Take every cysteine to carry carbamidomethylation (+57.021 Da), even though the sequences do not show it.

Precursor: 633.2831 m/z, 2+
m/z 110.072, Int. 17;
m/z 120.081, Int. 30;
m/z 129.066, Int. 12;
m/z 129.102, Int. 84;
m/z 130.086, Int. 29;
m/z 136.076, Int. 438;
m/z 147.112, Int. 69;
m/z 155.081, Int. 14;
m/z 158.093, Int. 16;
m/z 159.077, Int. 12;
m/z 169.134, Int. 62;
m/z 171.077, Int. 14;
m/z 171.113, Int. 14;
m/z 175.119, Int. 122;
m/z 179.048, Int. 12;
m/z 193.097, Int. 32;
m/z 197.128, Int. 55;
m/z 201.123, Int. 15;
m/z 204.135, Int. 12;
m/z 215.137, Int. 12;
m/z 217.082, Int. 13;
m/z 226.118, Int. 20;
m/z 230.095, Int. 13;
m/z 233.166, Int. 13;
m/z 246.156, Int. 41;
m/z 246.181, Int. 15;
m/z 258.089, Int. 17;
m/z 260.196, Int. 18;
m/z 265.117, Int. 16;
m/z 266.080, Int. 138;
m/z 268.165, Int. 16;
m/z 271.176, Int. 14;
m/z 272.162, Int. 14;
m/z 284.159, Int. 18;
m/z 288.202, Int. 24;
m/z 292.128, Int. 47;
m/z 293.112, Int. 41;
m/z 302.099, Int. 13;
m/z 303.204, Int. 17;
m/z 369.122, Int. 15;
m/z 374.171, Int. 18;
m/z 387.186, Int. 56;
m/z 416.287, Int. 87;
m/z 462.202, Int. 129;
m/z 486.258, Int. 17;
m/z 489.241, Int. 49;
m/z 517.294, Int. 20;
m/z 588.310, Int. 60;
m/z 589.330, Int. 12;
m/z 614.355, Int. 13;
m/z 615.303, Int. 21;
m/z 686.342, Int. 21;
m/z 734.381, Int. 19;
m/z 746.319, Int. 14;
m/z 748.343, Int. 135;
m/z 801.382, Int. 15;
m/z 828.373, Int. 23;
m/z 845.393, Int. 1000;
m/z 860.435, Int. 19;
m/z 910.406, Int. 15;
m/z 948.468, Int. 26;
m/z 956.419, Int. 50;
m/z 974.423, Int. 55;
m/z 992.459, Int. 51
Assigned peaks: y1 +R at 175.119; y2 +A at 246.156; y4 +NE at 489.241; y5 +V at 588.310; y6 +C at 748.343; y7 +P at 845.393; b2 +AG at 129.066; b3 +Y at 292.128; y1-NH3 at 158.093; y7-NH3 at 828.373; y8-H2O at 956.419; PC-CO internal at 230.095; PC internal at 258.089; YE-CO internal at 265.117; YE internal at 293.112; Y immonium at 136.076
Peptide call: AGYEPCVNEAR (0.99)
Modified residues: only the fixed ones
Calculated monoisotopic mass: 1264.5506 Da
Precursor mass error: +0.8 ppm
Explained intensity: 59%
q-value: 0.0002
Source protein: Aminopeptidase N (409077, A0A7M7TEV3)

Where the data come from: The sample material stems from Apis mellifera. Digestion protease: trypsin. Recorded on Q Exactive.